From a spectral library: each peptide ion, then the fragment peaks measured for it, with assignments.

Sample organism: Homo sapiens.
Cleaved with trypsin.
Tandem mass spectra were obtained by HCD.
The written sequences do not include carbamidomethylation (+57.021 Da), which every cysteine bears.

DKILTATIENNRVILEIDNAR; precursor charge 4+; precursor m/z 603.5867
175.1179 19 y1
187.1429 12 int(LT-CO)
197.1270 11 int(LT-H2O)
199.1793 5
209.0903 6
215.1375 16 int(LT)
226.1171 18 b2-H2O
243.1320 10 int(IE)
244.1275 24 b2
246.1544 9 y2
339.2005 16 b3-H2O
343.1691 10 y3-NH3
357.2107 27 b3
360.1965 72 y3
440.2461 8
442.3060 6
458.1964 8 y4-NH3
470.2946 18 b4
475.2224 85 y4
514.2335 14 int(ENNR)
529.2966 6
553.3306 11 b5-H2O
571.3480 10
585.3113 6
588.3060 79 y5
613.2986 9
624.3666 7 b6-H2O
642.3780 19 b6
656.8655 8 y11++
685.3712 20 b12++
699.3277 11
705.3768 8 y12-NH3++
707.4064 6
713.8869 52 y12++
717.3476 71 y6
719.3613 7
720.9106 8
725.4148 33 b7-H2O
726.3997 27 b7-NH3
727.3940 6
734.9050 18 b13++
743.4254 24 b7
769.4025 23 y13-H2O++
769.9008 25 y13-NH3++
778.4072 100 y13++
791.4471 9 b14++
827.4298 7
830.4308 44 y7
834.9491 33 y14++
839.4721 17
885.4749 13 y15++
900.4451 6
940.5135 9
943.5165 13 y8
968.5140 10
999.5181 6
1013.5365 8
1042.5748 6 y9
1084.6063 7 y19++
1112.5997 13
1196.6238 8
1197.6646 9
1225.6825 14
1338.7655 6
Posterior probability: 99%